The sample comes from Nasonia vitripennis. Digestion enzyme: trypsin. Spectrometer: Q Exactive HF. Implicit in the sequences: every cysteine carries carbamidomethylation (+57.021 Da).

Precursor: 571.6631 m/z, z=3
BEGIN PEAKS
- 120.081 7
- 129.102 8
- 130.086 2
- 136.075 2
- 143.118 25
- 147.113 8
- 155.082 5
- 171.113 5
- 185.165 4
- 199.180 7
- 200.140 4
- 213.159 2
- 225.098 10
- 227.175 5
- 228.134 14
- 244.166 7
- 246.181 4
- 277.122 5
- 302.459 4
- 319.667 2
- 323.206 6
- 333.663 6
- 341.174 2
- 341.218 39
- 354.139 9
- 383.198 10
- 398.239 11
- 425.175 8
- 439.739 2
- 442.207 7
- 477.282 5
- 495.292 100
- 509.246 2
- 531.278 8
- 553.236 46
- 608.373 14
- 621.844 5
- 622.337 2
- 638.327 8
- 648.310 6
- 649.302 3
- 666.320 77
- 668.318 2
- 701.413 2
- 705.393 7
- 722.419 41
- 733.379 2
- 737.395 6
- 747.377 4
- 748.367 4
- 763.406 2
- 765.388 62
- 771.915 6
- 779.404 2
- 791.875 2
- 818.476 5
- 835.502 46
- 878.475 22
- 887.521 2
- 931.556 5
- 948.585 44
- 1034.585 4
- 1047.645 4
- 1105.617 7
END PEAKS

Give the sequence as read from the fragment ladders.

For precursor m/z 571.6631 and charge 3+: neutral mass 1711.967 Da.

For the y series, read from the C-terminus and start from water plus a proton (19.018):
y1 147.113: +128.095 = K
y2 244.166: +97.053 = P
y3 341.218: +97.052 = P
y4 398.239: +57.021 = G
y5 495.292: +97.053 = P
y6 608.373: +113.081 = L/I
y7 722.419: +114.046 = N
y8 835.502: +113.083 = L/I
y9 948.585: +113.083 = L/I
y10 1047.645: +99.060 = V
MH+ exceeds the last y ion by 665.33, corresponding to unidentified residues

b series, read from the N-terminus, beginning at a proton (1.007):
b2 225.098: +224.091 = a mass that would fit H + S
b3 354.139: +129.041 = E
b4 425.175: +71.036 = A
b5 553.236: +128.061 = Q
b6 666.320: +113.084 = L/I
b7 765.388: +99.068 = V
b8 878.475: +113.087 = L/I

So far the sequence reads [gap 224.091]EAQLVLLNLPGPPK, with masses in place of the unread parts. L stands for leucine or isoleucine, which have the same mass.

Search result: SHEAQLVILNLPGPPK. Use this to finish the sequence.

224.091 Da is SH, whose residues add up to 224.091.
The whole peptide comes to 1711.962 Da, against 1711.967 measured.

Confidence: almost certain
Peak labels: 129.10 y1-H2O, 130.09 y1-NH3, 147.11 y1, 155.08 int PG, 171.11 y3^2, 185.17 int LV-CO, 199.18 int IL-CO, 200.14 int LN-CO, 213.16 int LV, 225.10 b2, 227.18 int IL, 228.13 int LN, 244.17 y2, 277.12 b5^2, 323.21 y3-H2O, 333.66 b6^2, 341.22 y3, 354.14 b3, 383.20 b7^2, 398.24 y4, 425.18 b4, 439.74 b8^2, 495.29 y5, 553.24 b5, 608.37 y6, 638.33 a6, 648.31 b6-H2O, 666.32 b6, 705.39 y7-NH3, 722.42 y7, 737.40 a7, 747.38 b7-H2O, 748.37 b7-NH3, 765.39 b7, 818.48 y8-NH3, 835.50 y8, 878.48 b8, 931.56 y9-NH3, 948.59 y9, 1047.65 y10